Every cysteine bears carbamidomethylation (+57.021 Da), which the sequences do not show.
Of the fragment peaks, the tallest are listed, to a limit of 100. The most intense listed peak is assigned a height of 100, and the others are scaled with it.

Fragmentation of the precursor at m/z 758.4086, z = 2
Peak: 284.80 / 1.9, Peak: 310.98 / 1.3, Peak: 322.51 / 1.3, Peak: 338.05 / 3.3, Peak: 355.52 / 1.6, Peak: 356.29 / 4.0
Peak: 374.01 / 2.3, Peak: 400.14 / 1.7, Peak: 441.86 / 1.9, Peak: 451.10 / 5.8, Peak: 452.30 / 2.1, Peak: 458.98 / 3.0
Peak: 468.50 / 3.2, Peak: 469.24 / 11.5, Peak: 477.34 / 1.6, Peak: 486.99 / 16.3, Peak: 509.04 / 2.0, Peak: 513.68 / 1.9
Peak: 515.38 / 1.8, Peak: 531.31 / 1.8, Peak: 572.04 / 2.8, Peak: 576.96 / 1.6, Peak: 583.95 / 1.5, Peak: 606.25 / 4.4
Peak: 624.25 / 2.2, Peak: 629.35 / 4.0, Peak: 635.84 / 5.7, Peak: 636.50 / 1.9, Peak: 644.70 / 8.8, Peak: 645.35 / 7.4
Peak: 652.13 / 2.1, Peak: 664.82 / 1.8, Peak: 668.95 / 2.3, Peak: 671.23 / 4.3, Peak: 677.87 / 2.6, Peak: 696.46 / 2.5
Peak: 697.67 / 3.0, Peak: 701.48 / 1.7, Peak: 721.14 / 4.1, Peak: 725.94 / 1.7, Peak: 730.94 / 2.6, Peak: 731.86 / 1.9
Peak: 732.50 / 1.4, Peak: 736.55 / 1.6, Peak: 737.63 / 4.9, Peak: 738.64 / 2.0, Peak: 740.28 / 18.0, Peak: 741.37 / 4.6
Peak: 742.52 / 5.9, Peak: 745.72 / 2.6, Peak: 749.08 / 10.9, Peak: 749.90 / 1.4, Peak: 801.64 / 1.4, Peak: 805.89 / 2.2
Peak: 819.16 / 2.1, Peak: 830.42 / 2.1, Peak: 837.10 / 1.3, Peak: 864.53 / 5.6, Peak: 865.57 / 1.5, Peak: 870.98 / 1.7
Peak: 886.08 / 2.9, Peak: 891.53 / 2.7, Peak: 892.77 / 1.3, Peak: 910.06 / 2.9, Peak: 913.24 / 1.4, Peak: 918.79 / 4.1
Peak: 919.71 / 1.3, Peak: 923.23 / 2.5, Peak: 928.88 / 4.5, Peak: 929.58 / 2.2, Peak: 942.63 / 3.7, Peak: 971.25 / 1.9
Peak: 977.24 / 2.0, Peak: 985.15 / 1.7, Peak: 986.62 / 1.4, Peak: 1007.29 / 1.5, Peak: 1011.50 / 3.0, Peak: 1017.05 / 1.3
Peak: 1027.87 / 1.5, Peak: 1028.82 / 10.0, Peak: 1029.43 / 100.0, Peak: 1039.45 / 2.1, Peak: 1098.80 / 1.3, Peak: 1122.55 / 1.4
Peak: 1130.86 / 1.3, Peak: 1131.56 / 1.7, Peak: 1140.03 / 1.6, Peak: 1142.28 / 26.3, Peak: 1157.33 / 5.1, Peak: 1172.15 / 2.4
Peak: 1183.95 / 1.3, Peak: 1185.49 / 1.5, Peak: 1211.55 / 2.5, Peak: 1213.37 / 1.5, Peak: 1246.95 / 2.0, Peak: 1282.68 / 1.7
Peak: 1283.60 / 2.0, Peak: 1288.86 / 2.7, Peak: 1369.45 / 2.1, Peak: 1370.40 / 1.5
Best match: SSAGALPLNVETQTK (99%)
Mods: none
Monoisotopic mass: 1514.7940 Da
Precursor mass error: +5.7 ppm
Share of listed intensity explained: 44%
Backbone bonds with an ion: 8 of 14
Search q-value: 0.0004
Protein: L-cystine uptake protein TcyP (C8U37_104119, A0A2T5INS3)
Residues: 308-322
Taxon: Trichococcus patagoniensis
Order taken from the database: G4-A5, P7-L8, N9-V10, T12-T14
Annotated peaks: y9 1029.43, y10 1142.28, b6 486.99, b6-H2O 469.24, prec-H2O(2+) 749.08, y12(2+) 635.84, y5 606.25, y13(2+) 671.23, b5 374.01, b14 1369.45, y7 819.16, b11 1039.45, b14+i 1370.40

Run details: Derived from Trichococcus patagoniensis. Proteolytic enzyme: trypsin. The measurements used LTQ Orbitrap as the mass spectrometer and CID for fragmentation. Fragments were measured at unit resolution, so match them within 0.5 m/z.